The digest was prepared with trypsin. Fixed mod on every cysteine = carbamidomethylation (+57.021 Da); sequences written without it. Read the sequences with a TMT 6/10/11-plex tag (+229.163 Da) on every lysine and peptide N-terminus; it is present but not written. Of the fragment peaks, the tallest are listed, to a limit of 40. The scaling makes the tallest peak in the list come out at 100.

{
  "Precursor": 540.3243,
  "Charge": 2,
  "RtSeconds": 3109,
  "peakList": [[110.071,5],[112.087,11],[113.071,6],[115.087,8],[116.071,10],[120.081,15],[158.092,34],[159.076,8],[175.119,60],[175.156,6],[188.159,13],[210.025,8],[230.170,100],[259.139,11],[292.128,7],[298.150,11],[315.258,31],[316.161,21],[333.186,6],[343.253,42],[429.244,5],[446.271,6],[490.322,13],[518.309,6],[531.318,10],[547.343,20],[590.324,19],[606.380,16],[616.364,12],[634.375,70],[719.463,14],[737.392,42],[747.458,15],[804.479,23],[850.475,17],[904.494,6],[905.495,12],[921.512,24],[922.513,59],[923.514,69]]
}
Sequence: LFGSIGTR
Conf.: 0.99
Modified residues: only the fixed ones; Formula: C46[13C]4H83N12[15N]O13; Calculated mass: 1078.6338 Da; Explained intensity: 70%; Backbone bonds with an ion: 7 of 7; Precursor neutral mass: 1078.634 Da
Ion assignments: 112.09 (imm. R-NH3), 120.08 (imm. F), 158.09 (y1-NH3+), 159.08 (GT internal), 175.12 (y1+), 230.17 (cleaved tag), 259.14 (y2-NH3+), 292.13 (FGS internal), 315.26 (a1+), 316.16 (y3-NH3+), 333.19 (y3+), 343.25 (b1+), 429.24 (y4-NH3+), 446.27 (y4+), 490.32 (b2+), 531.32 (parent-H2O++), 547.34 (b3+), 590.32 (y6+), 606.38 (a4+), 616.36 (b4-H2O+), 634.38 (b4+), 719.46 (a5+), 737.39 (y7+), 747.46 (b5+), 804.48 (b6+)